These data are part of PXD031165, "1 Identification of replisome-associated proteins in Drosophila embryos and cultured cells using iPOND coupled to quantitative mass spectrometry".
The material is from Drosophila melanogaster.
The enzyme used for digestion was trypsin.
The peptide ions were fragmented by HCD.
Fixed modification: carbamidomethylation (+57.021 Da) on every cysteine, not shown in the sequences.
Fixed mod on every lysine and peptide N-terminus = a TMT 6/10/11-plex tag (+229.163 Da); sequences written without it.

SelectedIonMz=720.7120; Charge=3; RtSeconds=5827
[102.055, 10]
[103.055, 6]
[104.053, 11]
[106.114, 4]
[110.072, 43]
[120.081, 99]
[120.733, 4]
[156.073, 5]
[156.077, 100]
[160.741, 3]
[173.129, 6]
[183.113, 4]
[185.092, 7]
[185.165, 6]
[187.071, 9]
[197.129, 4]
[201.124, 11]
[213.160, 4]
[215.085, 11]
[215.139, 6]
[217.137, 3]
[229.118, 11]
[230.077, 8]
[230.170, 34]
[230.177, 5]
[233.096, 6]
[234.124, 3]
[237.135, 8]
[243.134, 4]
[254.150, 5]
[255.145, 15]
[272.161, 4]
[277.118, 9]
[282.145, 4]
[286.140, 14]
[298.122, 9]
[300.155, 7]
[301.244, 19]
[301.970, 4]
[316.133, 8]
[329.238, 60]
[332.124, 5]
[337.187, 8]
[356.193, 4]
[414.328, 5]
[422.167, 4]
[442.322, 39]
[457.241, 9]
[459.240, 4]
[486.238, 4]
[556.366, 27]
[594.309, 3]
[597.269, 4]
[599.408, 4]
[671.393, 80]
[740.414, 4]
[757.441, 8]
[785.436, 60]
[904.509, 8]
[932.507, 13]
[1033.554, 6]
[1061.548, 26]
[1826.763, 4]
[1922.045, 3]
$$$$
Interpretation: VINDNFEIVEGLMTTVH, secure
Modified residues: only the fixed ones | Calculated mass: 2159.1135 Da | Share of listed intensity explained: 87% | Backbone bonds with an ion: 11 of 16 | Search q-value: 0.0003 | Specificity: one end was not made by the enzyme | Order taken from the database: I8-M13
Interpreted peaks: 102.055 E immonium, 104.053 M immonium, 110.072 H immonium, 120.081 F immonium, 156.077 y1, 173.129 TV-CO internal, 183.113 TV-H2O internal, 185.165 IV-CO internal, 187.071 EG internal, 201.124 TV internal, 213.160 IV internal, 215.085 MT-H2O internal, 215.139 EI-CO internal, 229.118 VE internal, 230.077 ND internal, 230.170 whole tag, 233.096 MT internal, 237.135 y2-H2O, 243.134 EI internal, 255.145 y2, 277.118 FE internal, 282.145 EGL-H2O internal, 286.140 VEG internal, 300.155 EGL internal, 301.244 a1, 329.238 b1, 356.193 y3, 414.328 a2, 442.322 b2, 457.241 y4, 556.366 b3, 671.393 b4, 757.441 a5, 785.436 b5, 904.509 a6, 932.507 b6, 1033.554 a7, 1061.548 b7